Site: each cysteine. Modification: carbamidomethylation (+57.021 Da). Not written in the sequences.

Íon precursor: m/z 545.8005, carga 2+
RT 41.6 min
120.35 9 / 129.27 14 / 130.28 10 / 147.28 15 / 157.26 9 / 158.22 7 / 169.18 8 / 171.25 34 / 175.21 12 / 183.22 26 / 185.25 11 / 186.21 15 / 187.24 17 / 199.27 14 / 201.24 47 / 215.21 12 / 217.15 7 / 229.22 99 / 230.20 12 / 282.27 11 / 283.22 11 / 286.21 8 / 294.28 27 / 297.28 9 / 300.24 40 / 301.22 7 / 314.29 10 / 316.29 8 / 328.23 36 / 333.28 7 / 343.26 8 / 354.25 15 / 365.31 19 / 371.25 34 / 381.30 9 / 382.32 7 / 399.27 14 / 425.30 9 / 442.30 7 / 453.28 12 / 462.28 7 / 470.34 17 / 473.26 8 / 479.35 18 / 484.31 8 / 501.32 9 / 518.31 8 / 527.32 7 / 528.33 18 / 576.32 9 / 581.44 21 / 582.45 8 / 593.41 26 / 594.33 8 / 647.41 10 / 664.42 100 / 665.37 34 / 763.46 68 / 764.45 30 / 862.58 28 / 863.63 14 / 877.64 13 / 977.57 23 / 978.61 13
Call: LDVVANNAFK - 0.99
Chemical formula: C49H79N13O15; Calculated mass: 1089.5819 Da; Error: +4.2 ppm; Matched intensity: 60%; Bond coverage: 9 of 9; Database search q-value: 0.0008; Protein: fructose-bisphosphatase (Tb09.211.0540, Q38EA4); Protein positions: 72-81
Peaks accounted for: y6 (664.42) | b2 (229.22) | y7 (763.46) | a2 (201.24) | a3 (300.24) | b3 (328.23) | y6 M+1 (665.37) | y7 M+1 (764.45) | y8 (862.58) | y2 (294.28) | y5 (593.41) | y9 (977.57) | y3 (365.31) | y4 (479.35) | a5 (470.34) | y1 (147.28) | y1-H2O (129.27) | y8 M+1 (863.63) | a4 (399.27) | y9 M+1 (978.61) | y6-NH3 (647.41) | y5-NH3 (576.32) | y5^2 (297.28) | y4-NH3 (462.28)

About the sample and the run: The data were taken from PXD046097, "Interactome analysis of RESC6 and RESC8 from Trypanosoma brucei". The sample was prepared from Trypanosoma brucei. The study asks how the organizer protein RESC14 shapes protein interactions within the RNA editing substrate binding complex in Trypanosoma brucei mitochondria. RESC6 and RESC8 were TurboID-tagged in a RESC14 RNAi background, biotinylated mitochondrial proteins were pulled down with streptavidin, and the parental 29-13 cells served as the negative control. Recorded for this sample: strain: procyclic form 29-13; material: mitochondrial extract; extract: streptavidin pulldown of biotinylated proteins; genotype: RESC8-TurboID, RESC14 RNAi. The peptides come from proteins digested with trypsin. Which instrument and fragmentation? Orbitrap Fusion Lumos and HCD. Fragment m/z values are accurate only to about 0.5.